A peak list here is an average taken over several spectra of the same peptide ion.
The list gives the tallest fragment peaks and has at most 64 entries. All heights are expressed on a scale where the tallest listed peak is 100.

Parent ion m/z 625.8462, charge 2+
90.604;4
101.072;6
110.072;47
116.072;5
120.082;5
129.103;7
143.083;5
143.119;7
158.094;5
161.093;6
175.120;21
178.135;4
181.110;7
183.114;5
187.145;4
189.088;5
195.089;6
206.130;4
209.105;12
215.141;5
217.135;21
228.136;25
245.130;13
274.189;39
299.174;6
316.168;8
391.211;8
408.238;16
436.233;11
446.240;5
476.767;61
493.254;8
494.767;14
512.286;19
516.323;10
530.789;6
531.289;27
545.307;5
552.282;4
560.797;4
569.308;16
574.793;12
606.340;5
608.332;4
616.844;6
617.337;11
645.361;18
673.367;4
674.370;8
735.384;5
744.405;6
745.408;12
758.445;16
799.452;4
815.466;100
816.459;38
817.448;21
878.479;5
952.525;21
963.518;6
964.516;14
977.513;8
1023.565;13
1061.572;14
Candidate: LNAHGIELEVR
Conf.: 99%
Competing matches: n/a
Modified residues: none
Formula: C54H91N17O17
Matched intensity: 64%
Bond coverage: 9 of 10
Order taken from the database: L8-E9
Peak annotations:
Imm-H	110.072
y1-NH3+	158.094
y1+	175.120
int(AH-CO)	181.110
int(HG)	195.089
int(AH)	209.105
b2+	228.136
y2+	274.189
b3+	299.174
y7++	408.238
b4+	436.233
y8++	476.767
b5+	493.254
y9++	512.286
y10-NH3++	560.797
y10++	569.308
b6+	606.340
precursor-H2O++	616.844
precursor-NH3++	617.337
y5+	645.361
b7+	735.384
y6+	758.445
y7+	815.466
y7+ 13C	816.459
y8+	952.525
b9+	977.513
y9+	1023.565

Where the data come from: Source species: Escherichia coli. Fragmented by HCD.